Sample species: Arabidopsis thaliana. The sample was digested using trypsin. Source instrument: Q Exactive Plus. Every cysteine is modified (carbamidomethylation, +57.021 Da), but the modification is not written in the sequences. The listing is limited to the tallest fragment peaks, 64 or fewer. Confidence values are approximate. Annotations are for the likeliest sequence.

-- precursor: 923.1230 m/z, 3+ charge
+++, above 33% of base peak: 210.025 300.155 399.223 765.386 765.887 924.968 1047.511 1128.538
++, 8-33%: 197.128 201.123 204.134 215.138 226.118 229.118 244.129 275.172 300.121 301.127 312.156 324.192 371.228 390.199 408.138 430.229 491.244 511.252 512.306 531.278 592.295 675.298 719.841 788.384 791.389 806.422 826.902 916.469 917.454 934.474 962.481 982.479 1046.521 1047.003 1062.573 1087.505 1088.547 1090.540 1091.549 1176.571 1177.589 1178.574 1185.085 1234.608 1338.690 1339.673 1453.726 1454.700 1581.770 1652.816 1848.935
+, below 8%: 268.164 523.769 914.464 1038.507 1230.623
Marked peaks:
y2	204.134
y3	275.172
y4	390.199
y5	491.244
y6	592.295
y8	806.422
y9	934.474
y10	1062.573
y12	1338.690
y13	1453.726
y15	1581.770
y15 2+	791.389
y16	1652.816
y16 2+	826.902
y18	1848.935
y18 2+	924.968
y19 2+	982.479
y20 2+	1047.003
y21 2+	1128.538
y22 2+	1185.085
y23 2+	1234.608
b3	300.155
b4	399.223
b5	512.306
b17 2+	917.454
b20 2+	1088.547
y9-H2O	916.469
y20-NH3 2+	1038.507
y22-NH3 2+	1176.571
a4	371.228
internal PV	197.128
internal EV-CO	201.123
internal TL	215.138
internal EV	229.118
internal PVA	268.164
internal DPV	312.156
internal YED	408.138
internal PVAGAD	511.252
y20 2+ 13C	1047.511
Top candidate: GIEVIYEDPVAGADFEKQTLTTDAGK
Probability: 0.99
Molecular formula: C122H191N29O44 | Precursor error: -4.6 ppm | Cleavages seen: 18 of 25 | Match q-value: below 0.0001